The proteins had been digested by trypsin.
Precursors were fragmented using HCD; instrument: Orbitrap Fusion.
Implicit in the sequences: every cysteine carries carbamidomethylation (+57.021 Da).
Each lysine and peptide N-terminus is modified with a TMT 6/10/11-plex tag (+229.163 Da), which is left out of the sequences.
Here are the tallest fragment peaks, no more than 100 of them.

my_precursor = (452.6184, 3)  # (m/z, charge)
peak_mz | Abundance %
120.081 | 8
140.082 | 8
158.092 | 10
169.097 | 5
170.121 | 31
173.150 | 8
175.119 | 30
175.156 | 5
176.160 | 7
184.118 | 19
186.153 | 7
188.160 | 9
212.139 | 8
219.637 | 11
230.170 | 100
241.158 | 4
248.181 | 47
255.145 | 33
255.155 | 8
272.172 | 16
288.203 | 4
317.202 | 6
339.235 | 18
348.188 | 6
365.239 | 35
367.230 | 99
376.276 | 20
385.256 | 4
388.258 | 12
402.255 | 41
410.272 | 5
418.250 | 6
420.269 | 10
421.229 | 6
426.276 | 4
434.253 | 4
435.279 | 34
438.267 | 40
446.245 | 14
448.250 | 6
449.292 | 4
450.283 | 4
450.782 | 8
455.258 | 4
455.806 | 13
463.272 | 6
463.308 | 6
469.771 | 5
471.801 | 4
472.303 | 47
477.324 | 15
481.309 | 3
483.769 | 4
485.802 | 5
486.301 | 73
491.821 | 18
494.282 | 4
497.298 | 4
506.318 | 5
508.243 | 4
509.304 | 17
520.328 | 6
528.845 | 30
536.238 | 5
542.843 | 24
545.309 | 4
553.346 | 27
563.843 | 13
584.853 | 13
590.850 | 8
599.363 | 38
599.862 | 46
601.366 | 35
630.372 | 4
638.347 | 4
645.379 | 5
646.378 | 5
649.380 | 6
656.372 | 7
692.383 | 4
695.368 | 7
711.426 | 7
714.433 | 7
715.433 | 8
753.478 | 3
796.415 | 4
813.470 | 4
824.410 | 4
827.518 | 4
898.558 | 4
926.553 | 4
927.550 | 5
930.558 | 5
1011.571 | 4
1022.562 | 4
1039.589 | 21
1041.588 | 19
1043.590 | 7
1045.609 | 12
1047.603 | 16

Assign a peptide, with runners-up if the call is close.
SEKPALPR (prob. 99%)

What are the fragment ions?
tag ion = 230.170, b_5++ = 486.301, b_3++ = 402.255, y_2-NH3 = 255.145, y_1 = 175.119, y_5 = 553.346, b_6++ = 542.843, y_2 = 272.172, b_2 = 446.245, y_6++ = 455.806, y_1-NH3 = 158.092, b_4++ = 450.782, b_1 = 317.202, a_2 = 418.250, y_7++ = 520.328, y_3 = 385.256

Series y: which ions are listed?
y1, y2, y3, y5, y6 and y7.